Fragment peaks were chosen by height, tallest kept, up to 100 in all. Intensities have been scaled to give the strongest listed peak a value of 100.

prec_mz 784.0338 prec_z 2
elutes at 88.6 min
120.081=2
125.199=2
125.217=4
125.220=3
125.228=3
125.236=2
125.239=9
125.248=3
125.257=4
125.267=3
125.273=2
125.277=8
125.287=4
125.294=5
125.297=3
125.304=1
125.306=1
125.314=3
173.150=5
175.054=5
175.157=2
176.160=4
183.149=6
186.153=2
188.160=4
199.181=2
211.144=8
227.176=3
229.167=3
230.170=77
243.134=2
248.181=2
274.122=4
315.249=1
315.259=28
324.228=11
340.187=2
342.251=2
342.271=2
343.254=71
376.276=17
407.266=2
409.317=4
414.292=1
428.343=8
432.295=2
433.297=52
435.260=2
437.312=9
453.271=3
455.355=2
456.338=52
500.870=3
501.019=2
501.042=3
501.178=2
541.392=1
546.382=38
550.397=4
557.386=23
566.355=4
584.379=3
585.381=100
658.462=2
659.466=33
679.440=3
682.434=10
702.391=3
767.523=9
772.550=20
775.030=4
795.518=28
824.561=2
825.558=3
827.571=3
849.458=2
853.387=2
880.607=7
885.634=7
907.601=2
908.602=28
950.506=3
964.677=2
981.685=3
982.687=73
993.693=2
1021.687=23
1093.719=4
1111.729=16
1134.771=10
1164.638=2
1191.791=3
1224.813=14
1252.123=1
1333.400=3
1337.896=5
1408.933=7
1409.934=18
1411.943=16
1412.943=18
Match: (tmt)-LLEPLLLLGK(tmt) [very strong, 99%]
Explained intensity: 78% | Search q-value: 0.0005 | Precursor neutral mass: 1566.053 Da | Order taken from the database: none
Identified fragments: {"183.149": "int(PL-CO)", "199.181": "int(LL-CO)", "211.144": "int(PL)", "227.176": "int(LL)", "230.170": "cleaved tag", "243.134": "int(LE)", "315.259": "a1", "324.228": "int(PLL)", "340.187": "int(LEP)", "343.254": "b1", "376.276": "y1", "428.343": "a2", "433.297": "y2", "437.312": "int(PLLL)", "453.271": "int(LEPL)", "456.338": "b2", "546.382": "y3", "550.397": "int(PLLLL)", "557.386": "a3", "585.381": "b3", "659.466": "y4", "682.434": "b4", "767.523": "a5", "772.550": "y5", "775.030": "precursor-H2O^2", "795.518": "b5", "880.607": "a6", "885.634": "y6", "908.602": "b6", "982.687": "y7", "993.693": "a7", "1021.687": "b7", "1093.719": "y8-H2O", "1111.729": "y8", "1134.771": "b8", "1191.791": "b9", "1224.813": "y9"}

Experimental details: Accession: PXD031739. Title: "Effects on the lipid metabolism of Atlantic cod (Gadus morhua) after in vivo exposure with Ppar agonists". The sample comes from Gadus morhua. Recorded for this sample: material: liver. Enzyme used for proteolysis: trypsin. Instrument: Q Exactive, HCD.